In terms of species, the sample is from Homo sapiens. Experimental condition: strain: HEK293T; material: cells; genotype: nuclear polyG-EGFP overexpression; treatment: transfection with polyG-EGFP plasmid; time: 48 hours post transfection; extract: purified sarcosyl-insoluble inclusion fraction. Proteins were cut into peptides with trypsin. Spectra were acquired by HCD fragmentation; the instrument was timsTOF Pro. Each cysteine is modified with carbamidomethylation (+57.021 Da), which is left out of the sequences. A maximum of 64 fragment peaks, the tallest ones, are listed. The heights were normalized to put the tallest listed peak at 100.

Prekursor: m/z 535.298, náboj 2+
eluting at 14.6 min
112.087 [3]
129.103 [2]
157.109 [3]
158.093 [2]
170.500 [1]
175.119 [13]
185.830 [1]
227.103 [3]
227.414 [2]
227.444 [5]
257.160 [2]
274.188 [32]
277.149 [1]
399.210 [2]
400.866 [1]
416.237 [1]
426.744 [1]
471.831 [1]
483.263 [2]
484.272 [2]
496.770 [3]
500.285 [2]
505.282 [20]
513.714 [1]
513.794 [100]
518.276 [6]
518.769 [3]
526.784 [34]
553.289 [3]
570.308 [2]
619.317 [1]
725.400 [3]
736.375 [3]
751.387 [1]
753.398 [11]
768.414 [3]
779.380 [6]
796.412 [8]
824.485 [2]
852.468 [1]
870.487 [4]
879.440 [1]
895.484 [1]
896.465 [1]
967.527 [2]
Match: RNQK[+43.0058]PEVR
Estimated confidence: strong, 90%
Matched intensity: 40%; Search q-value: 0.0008; Protein match: Large ribosomal subunit protein eL24 (RPL24, P83731); Residues: 94-101; Measured neutral mass: 1068.581 Da; Order taken from the database: R1-Q3, P5-E6
Ion assignments:
175.12  y(1)
274.19  y(2)
500.29  y(4)
399.21  b(3)
570.31  b(4)
796.41  b(6)
895.48  b(7)
157.11  y(1)-H2O
158.09  y(1)-NH3
257.16  y(2)-NH3
483.26  y(4)-NH3
896.47  y(7)-NH3
553.29  b(4)-NH3
277.15  b(4)-NH3²⁺
779.38  b(6)-NH3
768.41  a(6)
526.78  prec-NH3²⁺
112.09  imm. R-NH3